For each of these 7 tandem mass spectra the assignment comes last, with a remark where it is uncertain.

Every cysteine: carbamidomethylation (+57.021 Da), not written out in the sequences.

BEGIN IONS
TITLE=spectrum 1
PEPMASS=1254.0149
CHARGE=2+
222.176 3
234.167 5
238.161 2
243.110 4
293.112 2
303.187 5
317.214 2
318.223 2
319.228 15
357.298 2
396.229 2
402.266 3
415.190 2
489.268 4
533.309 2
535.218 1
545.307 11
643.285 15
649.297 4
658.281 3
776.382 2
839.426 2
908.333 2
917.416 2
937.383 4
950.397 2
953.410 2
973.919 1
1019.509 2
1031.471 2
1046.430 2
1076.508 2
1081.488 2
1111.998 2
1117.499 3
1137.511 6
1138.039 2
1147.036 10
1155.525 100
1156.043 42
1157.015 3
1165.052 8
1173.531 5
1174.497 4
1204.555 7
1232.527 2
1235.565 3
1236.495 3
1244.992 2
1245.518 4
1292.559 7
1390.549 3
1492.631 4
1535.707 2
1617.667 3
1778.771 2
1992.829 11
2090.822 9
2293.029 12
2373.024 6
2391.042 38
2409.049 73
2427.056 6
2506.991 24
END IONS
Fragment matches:
222.176  y2
319.228  y3
917.416  y8
1117.499  y10
1232.527  y11
234.167  b2
658.281  b5
1390.549  b12
402.266  y4-H3PO4
533.309  y5-H3PO4
1019.509  y10-H3PO4
1535.707  y15-H3PO4
303.187  b3-H3PO4
489.268  b4-H3PO4
776.382  b7-H3PO4
1076.508  b10-H3PO4
1292.559  b12-H3PO4
1492.631  b14-H3PO4
1778.771  b17-H3PO4
2090.822  b19-H3PO4
1245.518  precursor-NH3 2+
Peptide: R[+6.0201]AS[+79.9663]WASENGETDAEGTQMT[+79.9663]PAK[+4.0251] [98%]

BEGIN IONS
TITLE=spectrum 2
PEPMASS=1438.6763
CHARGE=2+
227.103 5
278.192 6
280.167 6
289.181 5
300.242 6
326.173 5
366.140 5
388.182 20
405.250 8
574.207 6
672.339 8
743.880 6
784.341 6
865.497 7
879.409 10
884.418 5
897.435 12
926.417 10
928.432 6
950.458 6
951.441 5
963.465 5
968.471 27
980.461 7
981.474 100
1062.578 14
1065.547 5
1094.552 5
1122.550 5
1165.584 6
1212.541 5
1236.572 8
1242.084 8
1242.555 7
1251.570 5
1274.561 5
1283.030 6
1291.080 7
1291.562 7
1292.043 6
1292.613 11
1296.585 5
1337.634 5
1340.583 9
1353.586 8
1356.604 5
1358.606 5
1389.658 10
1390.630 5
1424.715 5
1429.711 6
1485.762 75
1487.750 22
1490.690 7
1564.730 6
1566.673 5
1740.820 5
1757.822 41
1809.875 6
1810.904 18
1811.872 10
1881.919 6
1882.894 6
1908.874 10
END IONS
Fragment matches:
672.339  y6
884.418  y8
981.474  y9
1094.552  y10
743.880  y14 2+
1908.874  y18
574.207  b6
784.341  b8
897.435  b9
968.471  b10
963.465  y9-H2O
1810.904  y18-H3PO4
1881.919  y19-H3PO4
879.409  b9-H2O
950.458  b10-H2O
951.441  b10-NH3
1292.613  b14-H3PO4
1389.658  b15-H3PO4
1566.673  b16-H2O
Peptide: AGSNEDPILAPSGT[+79.9663]PPPTIPPDETFGGR[+6.0201] [80%] / AGSNEDPILAPS[+79.9663]GTPPPTIPPDETFGGR[+6.0201] [5%]
The site of the modification is ambiguous.

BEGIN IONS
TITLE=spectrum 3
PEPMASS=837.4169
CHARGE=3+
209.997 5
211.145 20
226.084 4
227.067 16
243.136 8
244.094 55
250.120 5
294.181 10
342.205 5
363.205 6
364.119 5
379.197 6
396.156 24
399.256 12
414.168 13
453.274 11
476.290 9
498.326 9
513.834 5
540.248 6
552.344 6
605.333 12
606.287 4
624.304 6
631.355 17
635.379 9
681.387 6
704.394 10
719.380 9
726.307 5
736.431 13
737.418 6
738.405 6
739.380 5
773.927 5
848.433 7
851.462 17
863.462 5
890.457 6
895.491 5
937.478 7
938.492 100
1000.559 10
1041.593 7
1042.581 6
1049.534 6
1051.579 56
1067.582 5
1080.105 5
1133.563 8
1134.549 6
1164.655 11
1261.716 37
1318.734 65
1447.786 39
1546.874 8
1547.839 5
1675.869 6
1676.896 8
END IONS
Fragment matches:
399.256  y3
498.326  y4
635.379  y5
736.431  y6
851.462  y7
938.492  y8
1051.579  y9
1164.655  y10
1261.716  y11
631.355  y11 2+
1318.734  y12
1447.786  y13
773.927  y14 2+
244.094  b2
226.084  b2-H2O
227.067  b2-NH3
414.168  b4-H3PO4
624.304  b6-H3PO4
211.145  PI internal
243.136  IE internal
342.205  IEV internal
453.274  PIIE internal
552.344  PIIEV internal
681.387  PIIEVE internal
Peptide: DQST[+79.9663]PIIEVEGPLLSDTHVTFK[+4.0251] [85%] / DQS[+79.9663]TPIIEVEGPLLSDTHVTFK[+4.0251] [10%]
The site of the modification is ambiguous.

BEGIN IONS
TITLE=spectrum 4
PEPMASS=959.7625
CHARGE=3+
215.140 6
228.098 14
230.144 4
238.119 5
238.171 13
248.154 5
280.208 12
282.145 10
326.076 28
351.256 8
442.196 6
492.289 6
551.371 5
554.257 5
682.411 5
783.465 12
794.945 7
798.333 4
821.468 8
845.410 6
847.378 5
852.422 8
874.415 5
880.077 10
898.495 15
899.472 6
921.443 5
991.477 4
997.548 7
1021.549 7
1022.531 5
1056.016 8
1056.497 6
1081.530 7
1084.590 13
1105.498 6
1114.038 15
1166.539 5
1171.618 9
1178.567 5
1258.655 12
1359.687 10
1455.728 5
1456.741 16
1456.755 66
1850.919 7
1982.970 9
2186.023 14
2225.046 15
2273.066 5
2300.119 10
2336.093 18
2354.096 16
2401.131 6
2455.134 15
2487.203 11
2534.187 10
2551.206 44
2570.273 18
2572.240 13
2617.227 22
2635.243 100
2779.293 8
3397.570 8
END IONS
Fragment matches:
238.171  y2
351.256  y3
551.371  y5
682.411  y6
783.465  y7
898.495  y8
997.548  y9
1084.590  y10
1171.618  y11
1258.655  y12
1359.687  y13
1456.755  y14
794.945  y15 2+
1850.919  y17
991.477  y18 2+
1056.016  y19 2+
2354.096  y21
2455.134  y22
326.076  b3
2336.093  y21-H2O
2534.187  y23-H2O
2635.243  y24-H3PO4
228.098  b3-H3PO4
554.257  b6-H3PO4
798.333  b8-H3PO4
248.154  DK[+4.0251] internal
442.196  PTQD internal
Peptide: SGT[+79.9663]PTQDEMM[+15.9949]DK[+4.0251]PTSSSVDTMSLLSK[+4.0251] [55%] / S[+79.9663]GTPTQDEMM[+15.9949]DK[+4.0251]PTSSSVDTMSLLSK[+4.0251] [25%] / S[+79.9663]GTPTQDEM[+15.9949]MDK[+4.0251]PTSSSVDTMSLLSK[+4.0251] [20%]
The site of the modification is ambiguous.

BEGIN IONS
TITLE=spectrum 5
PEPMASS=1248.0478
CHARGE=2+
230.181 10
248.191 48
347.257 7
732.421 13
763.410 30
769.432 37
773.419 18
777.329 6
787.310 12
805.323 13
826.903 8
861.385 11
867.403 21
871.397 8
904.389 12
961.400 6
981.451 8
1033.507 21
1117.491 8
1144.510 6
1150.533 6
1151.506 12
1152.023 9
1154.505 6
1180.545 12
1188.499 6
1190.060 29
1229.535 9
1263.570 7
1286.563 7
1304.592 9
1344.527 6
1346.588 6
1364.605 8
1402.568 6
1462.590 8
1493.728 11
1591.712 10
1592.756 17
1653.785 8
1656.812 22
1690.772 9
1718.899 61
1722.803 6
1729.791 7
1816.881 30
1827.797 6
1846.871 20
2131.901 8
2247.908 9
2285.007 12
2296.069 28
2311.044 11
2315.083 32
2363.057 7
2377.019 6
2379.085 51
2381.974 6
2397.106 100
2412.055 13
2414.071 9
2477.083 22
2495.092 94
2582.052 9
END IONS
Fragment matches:
248.191  y2
347.257  y3
732.421  y6
1033.507  y9
1402.568  y12
1591.712  y14
1690.772  y15
1846.871  y17
981.451  y18 2+
805.323  b8
904.389  b9
961.400  b10
1462.590  b14
2247.908  b21
230.181  y2-H2O
1304.592  y12-H3PO4
1493.728  y14-H3PO4
2296.069  y22-H3PO4
2377.019  y22-NH3
787.310  b8-H2O
1364.605  b14-H3PO4
777.329  a8
2495.092  precursor
Peptide: TSETDDGVVGK[+4.0251]SS[+79.9663]DGEDEQQVPK[+4.0251] [55%] / TSETDDGVVGK[+4.0251]S[+79.9663]SDGEDEQQVPK[+4.0251] [40%]
The site of the modification is ambiguous.

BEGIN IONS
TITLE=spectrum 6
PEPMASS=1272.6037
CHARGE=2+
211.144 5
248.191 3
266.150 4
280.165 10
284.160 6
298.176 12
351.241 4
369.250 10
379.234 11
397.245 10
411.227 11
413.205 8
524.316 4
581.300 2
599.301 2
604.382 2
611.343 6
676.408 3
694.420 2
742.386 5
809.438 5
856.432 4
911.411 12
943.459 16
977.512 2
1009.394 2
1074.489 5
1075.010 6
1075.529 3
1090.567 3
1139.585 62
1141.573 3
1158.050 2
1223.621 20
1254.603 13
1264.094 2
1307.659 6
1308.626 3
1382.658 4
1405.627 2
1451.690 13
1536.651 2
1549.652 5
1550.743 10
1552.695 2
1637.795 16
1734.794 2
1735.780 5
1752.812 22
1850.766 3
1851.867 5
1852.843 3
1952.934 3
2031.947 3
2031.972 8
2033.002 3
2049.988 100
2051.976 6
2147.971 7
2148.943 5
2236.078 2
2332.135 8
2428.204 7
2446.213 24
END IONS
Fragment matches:
411.227  y3
524.316  y4
611.343  y5
742.386  y6
856.432  y7
943.459  y8
1139.585  y10
1254.603  y11
1382.658  y12
1549.652  y13
1735.780  y15
1850.766  y16
2147.971  y19
1074.489  y19 2+
211.144  b2
298.176  b3
397.245  b4
694.420  b7
809.438  b8
1405.627  b13
1451.690  y13-H3PO4
1550.743  y14-H3PO4
1637.795  y15-H3PO4
1752.812  y16-H3PO4
1851.867  y17-H3PO4
1952.934  y18-H3PO4
2049.988  y19-H3PO4
1075.010  y20-H3PO4 2+
2236.078  y21-H3PO4
280.165  b3-H2O
379.234  b4-H2O
676.408  b7-H2O
977.512  b10-H2O
1307.659  b13-H3PO4
369.250  a4
1223.621  precursor-H3PO4 2+
1264.094  precursor-NH3 2+
266.150  PSV-H2O internal
284.160  PSV internal
413.205  PTVD internal
599.301  PTVDSV internal
Peptide: LPSVPTVDSVS[+79.9663]QDPVSNMSITER[+6.0201] [99%]

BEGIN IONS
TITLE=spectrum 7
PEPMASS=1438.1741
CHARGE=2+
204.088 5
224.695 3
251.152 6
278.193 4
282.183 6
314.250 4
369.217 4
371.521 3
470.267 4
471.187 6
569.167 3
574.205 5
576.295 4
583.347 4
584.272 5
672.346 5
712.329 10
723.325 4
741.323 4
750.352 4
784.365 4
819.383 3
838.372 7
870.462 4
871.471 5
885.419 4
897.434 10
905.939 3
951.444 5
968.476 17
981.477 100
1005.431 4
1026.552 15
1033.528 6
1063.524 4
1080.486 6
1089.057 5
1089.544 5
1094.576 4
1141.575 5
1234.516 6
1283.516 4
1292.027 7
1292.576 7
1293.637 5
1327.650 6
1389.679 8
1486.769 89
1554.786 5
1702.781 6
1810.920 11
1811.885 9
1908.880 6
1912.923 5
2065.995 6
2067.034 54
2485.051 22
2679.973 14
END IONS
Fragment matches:
282.183  y2
369.217  y3
470.267  y4
583.347  y5
870.462  y8
1026.552  y10
1141.575  y11
2065.995  y20
1033.528  y20 2+
569.167  b5
471.187  b5-H3PO4
584.272  b6-H3PO4
712.329  b7-H3PO4
871.471  y8 13C
Peptide: S[+79.9663]GTQDIQPGPLFNNNADGVATDITSTR[+6.0201] [85%]

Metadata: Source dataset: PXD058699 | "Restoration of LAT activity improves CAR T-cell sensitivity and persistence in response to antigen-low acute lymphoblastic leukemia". The sample originates from Homo sapiens. Digestion of the proteins employed trypsin. Analysis was carried out on Q Exactive HF-X. Fragment peaks have been charge-reduced to 1+ wherever their charge could be determined.